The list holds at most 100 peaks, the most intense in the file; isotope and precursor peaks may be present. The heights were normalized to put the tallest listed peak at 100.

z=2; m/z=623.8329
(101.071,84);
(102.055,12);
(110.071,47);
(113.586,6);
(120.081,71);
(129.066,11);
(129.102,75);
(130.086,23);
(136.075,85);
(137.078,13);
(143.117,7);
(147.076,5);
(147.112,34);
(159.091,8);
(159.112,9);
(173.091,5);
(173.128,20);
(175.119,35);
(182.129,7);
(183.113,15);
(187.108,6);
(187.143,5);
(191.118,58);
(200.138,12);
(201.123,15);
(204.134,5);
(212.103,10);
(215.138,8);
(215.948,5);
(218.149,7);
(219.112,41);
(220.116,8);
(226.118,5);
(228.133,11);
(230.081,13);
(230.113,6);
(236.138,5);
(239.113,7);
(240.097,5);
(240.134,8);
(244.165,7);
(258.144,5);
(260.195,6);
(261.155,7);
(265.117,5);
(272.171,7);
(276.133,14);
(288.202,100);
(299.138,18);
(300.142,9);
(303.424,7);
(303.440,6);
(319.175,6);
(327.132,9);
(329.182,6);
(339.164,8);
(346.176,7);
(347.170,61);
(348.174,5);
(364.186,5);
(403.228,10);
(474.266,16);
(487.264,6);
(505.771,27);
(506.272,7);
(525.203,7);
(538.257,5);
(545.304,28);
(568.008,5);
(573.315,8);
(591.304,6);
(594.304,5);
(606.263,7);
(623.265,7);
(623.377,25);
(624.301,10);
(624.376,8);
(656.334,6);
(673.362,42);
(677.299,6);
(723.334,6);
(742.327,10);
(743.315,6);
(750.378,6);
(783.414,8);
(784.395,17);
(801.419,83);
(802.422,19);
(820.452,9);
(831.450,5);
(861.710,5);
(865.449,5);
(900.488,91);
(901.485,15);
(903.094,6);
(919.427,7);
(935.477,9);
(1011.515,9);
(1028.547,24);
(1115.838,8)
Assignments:
175.119	y1 +R
288.202	y2 +L
403.228	y3 +D
474.266	y4 +A
545.304	y5 +A
673.362	y6 +Q
801.419	y7 +Q
900.488	y8 +V
1028.547	y9 +Q
219.112	b2 +AF
347.170	b3 +Q
656.334	y6-NH3
783.414	y7-H2O
784.395	y7-NH3
1011.515	y9-NH3
505.771	y9-H2O²⁺
191.118	a2
319.175	a3
200.138	int QV-CO
228.133	int QV
276.133	int FQ
101.071	Q immonium
120.081	F immonium
220.116	b2 isotope
348.174	b3 isotope
506.272	y9-H2O²⁺ isotope
802.422	y7 isotope
901.485	y8 isotope
What it could be: {"AFQVQQAADLR": "99%"}
Mods: none | Elemental formula: C54H87N17O17 | Theoretical neutral mass: 1245.6466 Da | Mass error: +3.7 ppm | Share of listed intensity explained: 53% | Cleavages seen: 9 of 10 | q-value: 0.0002 | Stretches of unproven order: A1-F2

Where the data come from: Peptides were produced with trypsin as the protease. Spectra were acquired on Q Exactive HF-X.